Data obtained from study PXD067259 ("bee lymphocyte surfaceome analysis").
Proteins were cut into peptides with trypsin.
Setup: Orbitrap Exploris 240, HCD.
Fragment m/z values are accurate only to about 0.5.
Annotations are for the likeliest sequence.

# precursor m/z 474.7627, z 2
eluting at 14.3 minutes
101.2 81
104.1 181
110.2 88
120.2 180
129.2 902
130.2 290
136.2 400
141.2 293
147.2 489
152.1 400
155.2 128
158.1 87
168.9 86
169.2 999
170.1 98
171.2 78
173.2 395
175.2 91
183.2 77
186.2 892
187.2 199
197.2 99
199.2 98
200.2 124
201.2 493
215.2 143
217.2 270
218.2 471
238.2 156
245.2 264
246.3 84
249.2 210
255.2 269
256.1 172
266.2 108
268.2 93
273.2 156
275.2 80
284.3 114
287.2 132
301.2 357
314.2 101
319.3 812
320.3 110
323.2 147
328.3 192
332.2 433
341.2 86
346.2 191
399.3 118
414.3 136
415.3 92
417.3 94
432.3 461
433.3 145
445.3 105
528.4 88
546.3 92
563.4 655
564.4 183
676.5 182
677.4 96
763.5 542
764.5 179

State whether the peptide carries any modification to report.
No, none.

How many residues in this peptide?
9 residues in total.

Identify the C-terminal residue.
Lysine, symbol K.

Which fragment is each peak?
y1: 147.2
y2: 218.2
y3: 319.3
y4: 432.3
y5: 563.4
y6: 676.5
y7: 763.5
b2: 186.2
b3: 273.2
y1-18: 129.2
y2-18: 200.2
y2-17: 201.2
y4-18: 414.3
b2-17: 169.2
b3-18: 255.2
a2: 158.1
a3: 245.2
Imm-M: 104.1
y4 isotope: 433.3
y5 isotope: 564.4
y6 isotope: 677.4
y7 isotope: 764.5

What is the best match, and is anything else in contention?
GQSIMLTAK
Match confidence: 99%
Other possibilities: none close